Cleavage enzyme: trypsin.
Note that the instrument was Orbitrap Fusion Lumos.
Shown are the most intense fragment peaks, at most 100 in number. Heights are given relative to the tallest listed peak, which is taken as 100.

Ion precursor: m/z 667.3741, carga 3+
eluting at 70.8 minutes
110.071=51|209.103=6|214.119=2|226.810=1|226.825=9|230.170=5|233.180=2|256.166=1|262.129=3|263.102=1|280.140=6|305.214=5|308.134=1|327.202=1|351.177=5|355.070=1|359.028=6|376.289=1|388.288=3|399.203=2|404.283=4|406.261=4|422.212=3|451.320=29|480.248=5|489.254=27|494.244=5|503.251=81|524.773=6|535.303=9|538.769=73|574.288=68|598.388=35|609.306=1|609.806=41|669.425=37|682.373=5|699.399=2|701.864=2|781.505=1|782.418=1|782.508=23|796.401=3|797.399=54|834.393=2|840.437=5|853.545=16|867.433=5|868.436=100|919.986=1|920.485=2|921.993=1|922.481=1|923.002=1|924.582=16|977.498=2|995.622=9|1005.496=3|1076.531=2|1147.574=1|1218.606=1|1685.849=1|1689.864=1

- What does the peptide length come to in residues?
  It has 13 residues.

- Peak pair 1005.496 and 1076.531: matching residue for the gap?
  A difference of 71.035 is observed; it matches alanine (A), residue mass 71.037.

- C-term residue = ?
  K, lysine.

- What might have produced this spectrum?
  (+304.21)-TEFDAHAAALAFK(+304.21) - 0.99

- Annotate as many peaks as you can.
  * 868.436 = b5+
* 503.251 = b6++
* 538.769 = b7++
* 574.288 = b8++
* 797.399 = b4+
* 110.071 = Imm-H
* 609.806 = b9++
* 669.425 = y3+
* 598.388 = y2+
* 451.320 = y1+
* 782.508 = y4+
* 924.582 = y6+
* 853.545 = y5+
* 535.303 = b2+
* 995.622 = y7+
* 209.103 = internal AH
* 280.140 = internal AHA
* 840.437 = a5+
* 682.373 = b3+
* 305.214 = tag ion
* 351.177 = internal AHAA
* 494.244 = b6-H2O++
* 406.261 = b1+
* 1005.496 = b6+
* 701.864 = b11++
* 214.119 = internal AAA
* 977.498 = a6+
* 1076.531 = b7+
* 263.102 = internal FD
* 1218.606 = b9+
* 1147.574 = b8+
* 256.166 = internal AAL
* 327.202 = internal AAAL

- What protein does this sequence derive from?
  Elongation factor G 1 (fusA1, Q6MJ13), residues 309 to 321.

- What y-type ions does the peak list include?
  y1, y2, y3, y4, y5, y6 and y7.